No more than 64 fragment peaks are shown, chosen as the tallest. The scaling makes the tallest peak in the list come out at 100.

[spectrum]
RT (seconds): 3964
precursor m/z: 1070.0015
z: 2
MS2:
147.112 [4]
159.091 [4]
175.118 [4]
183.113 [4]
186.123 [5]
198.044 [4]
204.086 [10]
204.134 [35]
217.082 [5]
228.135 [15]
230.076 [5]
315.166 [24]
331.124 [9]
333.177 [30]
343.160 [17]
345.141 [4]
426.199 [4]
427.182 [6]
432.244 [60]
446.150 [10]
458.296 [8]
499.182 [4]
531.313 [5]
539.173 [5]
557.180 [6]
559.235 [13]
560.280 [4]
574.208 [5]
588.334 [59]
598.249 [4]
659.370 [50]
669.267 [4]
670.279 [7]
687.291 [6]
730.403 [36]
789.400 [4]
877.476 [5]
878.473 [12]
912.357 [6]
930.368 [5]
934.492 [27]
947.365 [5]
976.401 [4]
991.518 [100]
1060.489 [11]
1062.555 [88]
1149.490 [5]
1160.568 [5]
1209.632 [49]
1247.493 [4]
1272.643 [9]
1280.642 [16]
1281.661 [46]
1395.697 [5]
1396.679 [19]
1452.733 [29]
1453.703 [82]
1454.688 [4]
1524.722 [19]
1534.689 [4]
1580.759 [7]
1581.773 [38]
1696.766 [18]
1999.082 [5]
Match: INDTN[Deamidated]GAGDAFAGGFAAGVVEGK
Match confidence: 85%
Other contenders: none of these 15%
Molecular formula: C92H139N25O34
Calculated mass: 2137.9916 Da
Mass error: -1.5 ppm
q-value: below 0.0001
From protein: adenosine kinase (SMACR_08849, A0A8S8ZX77)
Taxon: Sordaria macrospora
Residues whose order the peaks leave open: I1-N2, T4-N5, G6-A7, D9-A10
Fragment ions: 991.518 (y11), 1062.555 (y12), 432.244 (y4), 588.334 (y6), 659.370 (y7), 1209.632 (y13), 730.403 (y8), 204.134 (y2), 333.177 (y3), 934.492 (y10), 315.166 (a3), 343.160 (b3), 228.135 (b2), 559.235 (b5), 446.150 (NDTN[Deamidated] internal), 331.124 (NDT internal), 1580.759 (y18), 912.357 (b10-H2O), 427.182 (b4-NH3), 687.291 (b7), 531.313 (y5), 217.082 (DT internal), 230.076 (ND internal), 930.368 (b10), 877.476 (y9), 186.123 (y2-H2O), 1395.697 (y15), 345.141 (TN[Deamidated]GA internal), 147.112 (y1), 598.249 (b6-H2O), 426.199 (b4-H2O)

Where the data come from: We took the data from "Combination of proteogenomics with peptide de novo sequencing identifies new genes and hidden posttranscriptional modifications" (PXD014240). The biological material was derived from Sordaria macrospora. Recorded for this sample: strain: R19027 (wild type); genotype: wild type; genome: PRJNA391581; material: mycelium; time: 7 days; medium: BMM liquid medium; method: trypsin digestion, pH 8. The proteins underwent trypsin digestion.